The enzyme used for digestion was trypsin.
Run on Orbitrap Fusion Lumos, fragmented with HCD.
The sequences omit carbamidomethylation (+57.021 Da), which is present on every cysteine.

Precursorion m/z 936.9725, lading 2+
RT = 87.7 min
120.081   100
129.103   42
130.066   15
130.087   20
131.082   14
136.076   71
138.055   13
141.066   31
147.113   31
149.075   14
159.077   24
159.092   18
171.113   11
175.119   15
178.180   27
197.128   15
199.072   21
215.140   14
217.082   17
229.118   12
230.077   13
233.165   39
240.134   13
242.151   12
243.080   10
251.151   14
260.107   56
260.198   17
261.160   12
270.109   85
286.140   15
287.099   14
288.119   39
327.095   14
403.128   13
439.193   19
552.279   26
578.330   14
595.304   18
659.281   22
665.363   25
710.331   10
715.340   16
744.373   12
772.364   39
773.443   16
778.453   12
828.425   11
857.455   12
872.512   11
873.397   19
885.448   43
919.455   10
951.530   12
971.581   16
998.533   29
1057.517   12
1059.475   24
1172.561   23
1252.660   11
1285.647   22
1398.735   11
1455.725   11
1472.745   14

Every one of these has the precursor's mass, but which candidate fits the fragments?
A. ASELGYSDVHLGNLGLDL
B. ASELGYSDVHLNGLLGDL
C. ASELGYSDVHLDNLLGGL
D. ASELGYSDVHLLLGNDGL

ASELGYSDVHLLLGNDGL, option D. Compare the matched b and y ions: 7 for A, 7 for B, 7 for C and 9 for D.

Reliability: very strong, 99%
Marked peaks:
ion	m/z
a2	131.082
imm(Y)	136.076
b2-H2O	141.066
b2	159.077
y2-H2O	171.113
b3-H2O	270.109
y3-H2O	286.140
internal GND	287.099
b3	288.119
internal SDVH	439.193
y9	951.530
b10	1059.475
b11	1172.561
y12	1252.660
b12	1285.647
b13	1398.735
y14	1472.745